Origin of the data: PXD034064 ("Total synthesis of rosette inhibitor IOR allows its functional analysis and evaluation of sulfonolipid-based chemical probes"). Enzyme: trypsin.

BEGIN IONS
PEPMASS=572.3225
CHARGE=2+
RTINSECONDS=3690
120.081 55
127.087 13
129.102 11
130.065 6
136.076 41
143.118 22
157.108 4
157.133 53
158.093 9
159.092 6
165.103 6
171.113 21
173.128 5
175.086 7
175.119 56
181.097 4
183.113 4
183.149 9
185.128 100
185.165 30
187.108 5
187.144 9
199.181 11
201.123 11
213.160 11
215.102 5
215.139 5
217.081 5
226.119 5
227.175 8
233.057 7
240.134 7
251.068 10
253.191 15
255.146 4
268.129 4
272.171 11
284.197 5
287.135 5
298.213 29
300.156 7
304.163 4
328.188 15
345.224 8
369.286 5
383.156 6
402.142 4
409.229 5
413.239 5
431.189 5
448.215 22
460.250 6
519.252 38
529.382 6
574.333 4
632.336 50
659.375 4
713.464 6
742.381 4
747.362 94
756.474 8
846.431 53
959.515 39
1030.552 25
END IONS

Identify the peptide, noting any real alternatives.
- IALVDLAGSER	99%

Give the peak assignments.
y1-H2O = 157.108, a2 = 157.133, y1-NH3 = 158.093, y1 = 175.119, b2 = 185.128, int(LV-CO) = 185.165, int(VD-CO) = 187.108, int(LV) = 213.160, int(VD) = 215.102, int(SE) = 217.081, int(ALV) = 284.197, y2-NH3 = 287.135, b3 = 298.213, int(DLA) = 300.156, y2 = 304.163, int(LVD) = 328.188, y4-NH3 = 431.189, y4 = 448.215, y5 = 519.252, y6 = 632.336, y7 = 747.362, y8 = 846.431, y9 = 959.515, y10 = 1030.552

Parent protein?
Kinesin motor domain-containing protein (PTSG_12978, F2UP92, Salpingoeca rosetta), residues 245 to 255.

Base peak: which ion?
The identity of the m/z 185.128 peak is b2: the first 2 residues (IA), charge 1+.

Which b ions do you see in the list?
b2 and b3.

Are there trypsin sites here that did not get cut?
No.